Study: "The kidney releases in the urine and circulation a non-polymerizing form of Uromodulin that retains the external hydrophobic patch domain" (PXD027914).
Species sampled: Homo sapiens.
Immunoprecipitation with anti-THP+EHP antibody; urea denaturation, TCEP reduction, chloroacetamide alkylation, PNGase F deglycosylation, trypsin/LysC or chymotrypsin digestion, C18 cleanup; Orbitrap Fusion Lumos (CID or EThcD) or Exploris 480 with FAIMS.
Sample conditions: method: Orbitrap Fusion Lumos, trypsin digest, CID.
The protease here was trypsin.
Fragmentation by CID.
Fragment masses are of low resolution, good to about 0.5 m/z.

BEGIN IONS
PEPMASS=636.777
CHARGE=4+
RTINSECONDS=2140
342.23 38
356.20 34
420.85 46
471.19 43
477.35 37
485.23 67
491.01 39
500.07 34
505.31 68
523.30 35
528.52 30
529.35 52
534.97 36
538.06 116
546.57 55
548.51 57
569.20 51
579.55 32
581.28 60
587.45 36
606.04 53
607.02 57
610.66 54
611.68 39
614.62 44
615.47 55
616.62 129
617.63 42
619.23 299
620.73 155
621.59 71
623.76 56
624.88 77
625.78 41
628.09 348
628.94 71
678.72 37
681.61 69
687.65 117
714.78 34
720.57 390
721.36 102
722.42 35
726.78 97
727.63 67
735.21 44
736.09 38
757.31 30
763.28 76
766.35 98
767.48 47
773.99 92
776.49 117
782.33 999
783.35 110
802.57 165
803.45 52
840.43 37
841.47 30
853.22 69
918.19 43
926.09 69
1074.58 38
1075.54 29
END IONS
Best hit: [Gln->pyro-Glu]-QHVHPEETGGSDRYC[Carbamidomethyl]NLM[Oxidation]MQR
Est. probability: 0.50
Competing matches: [Gln->pyro-Glu]-QHVHPEETGGSDRYC[Carbamidomethyl]NLMM[Oxidation]QR, probability 0.50
The site of the modification is ambiguous.
From protein: Ribonuclease 4 (RNASE4, P34096)
Protein positions: 39-59
Marked peaks (first sequence):
y13++ 802.57
b12-NH3++ or b12-H2O++ 620.73
y17+++ 687.65
y19+++ 766.35
y12++ 773.99
b4 485.23
y4 581.28
b7 840.43